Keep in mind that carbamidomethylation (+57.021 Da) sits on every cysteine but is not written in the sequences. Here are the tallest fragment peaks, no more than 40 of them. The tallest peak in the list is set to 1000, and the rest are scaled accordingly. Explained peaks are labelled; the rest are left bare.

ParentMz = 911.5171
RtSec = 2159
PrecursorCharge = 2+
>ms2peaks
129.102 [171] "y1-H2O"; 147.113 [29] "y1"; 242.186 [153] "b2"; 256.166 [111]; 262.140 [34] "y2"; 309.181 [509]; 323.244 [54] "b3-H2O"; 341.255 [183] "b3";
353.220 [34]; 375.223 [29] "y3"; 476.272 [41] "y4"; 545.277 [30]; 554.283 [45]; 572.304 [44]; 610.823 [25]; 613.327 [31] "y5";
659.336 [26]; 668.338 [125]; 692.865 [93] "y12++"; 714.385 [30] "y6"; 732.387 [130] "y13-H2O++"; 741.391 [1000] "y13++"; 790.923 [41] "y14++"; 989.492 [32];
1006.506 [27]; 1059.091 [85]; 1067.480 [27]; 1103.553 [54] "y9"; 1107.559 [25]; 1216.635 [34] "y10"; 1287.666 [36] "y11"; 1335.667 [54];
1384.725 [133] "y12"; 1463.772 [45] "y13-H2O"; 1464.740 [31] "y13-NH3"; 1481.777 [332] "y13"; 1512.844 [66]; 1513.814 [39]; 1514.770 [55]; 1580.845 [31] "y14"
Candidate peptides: {"LKVPPAINQFTHTLDK": "99%"}
Mods: none; Formula: C84H136N22O23; Calculated mass: 1821.0149 Da; Precursor mass error: +2.6 ppm; Matched intensity: 67%; Protein: 60S ribosomal protein L7a (TGGT1_261570, A0A125YW74); Location: 82-97; Protein's organism: Toxoplasma gondii; Observed mass: 1821.020 Da

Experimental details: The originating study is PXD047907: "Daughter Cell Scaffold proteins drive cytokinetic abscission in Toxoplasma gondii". The sample derives from Toxoplasma gondii GT1. The sample: material: tachyzoites. Digestion: trypsin. MS/MS acquired on Q Exactive.